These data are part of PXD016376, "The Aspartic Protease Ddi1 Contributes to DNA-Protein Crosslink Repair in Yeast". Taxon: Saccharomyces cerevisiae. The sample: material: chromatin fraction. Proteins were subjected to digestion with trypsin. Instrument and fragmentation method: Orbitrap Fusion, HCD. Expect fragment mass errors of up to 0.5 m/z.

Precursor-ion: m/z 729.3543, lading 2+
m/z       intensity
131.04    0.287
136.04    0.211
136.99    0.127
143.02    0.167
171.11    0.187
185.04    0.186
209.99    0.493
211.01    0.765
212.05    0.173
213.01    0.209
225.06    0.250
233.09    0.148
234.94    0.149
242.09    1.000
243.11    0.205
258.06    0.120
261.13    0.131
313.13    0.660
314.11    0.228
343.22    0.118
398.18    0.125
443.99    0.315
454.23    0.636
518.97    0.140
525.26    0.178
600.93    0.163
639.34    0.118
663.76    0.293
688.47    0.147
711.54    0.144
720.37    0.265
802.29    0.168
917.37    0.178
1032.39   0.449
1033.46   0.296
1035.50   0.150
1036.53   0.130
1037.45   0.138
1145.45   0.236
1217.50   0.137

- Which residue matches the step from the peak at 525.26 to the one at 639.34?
  Gap 114.08: asparagine (N), residue mass 114.04.

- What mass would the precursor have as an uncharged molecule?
  Take the m/z, subtract 1.00728, multiply what remains by 2, and you get 1456.694 Da.

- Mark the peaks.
  454.23 y4
525.26 y5
639.34 y6
802.29 y7
917.37 y8
1032.39 y9
1145.45 y10
313.13 b3
663.76 y12-H2O++
398.18 a4
225.06 b2-NH3 or y2-NH3
242.09 y2 or b2
720.37 p-H2O++
136.04 Y immonium
1033.46 y9 iso1

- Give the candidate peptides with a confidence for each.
  IQAIDDYNAPDSK[Label:13C(6)15N(2)] (0.98)

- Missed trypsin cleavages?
  No missed sites.

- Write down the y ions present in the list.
  y4, y5, y6, y7, y8, y9 and y10.

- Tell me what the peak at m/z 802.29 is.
  The ion y7 gives the peak at m/z 802.29; it corresponds to the last 7 residues (YNAPDSK), charge 1+.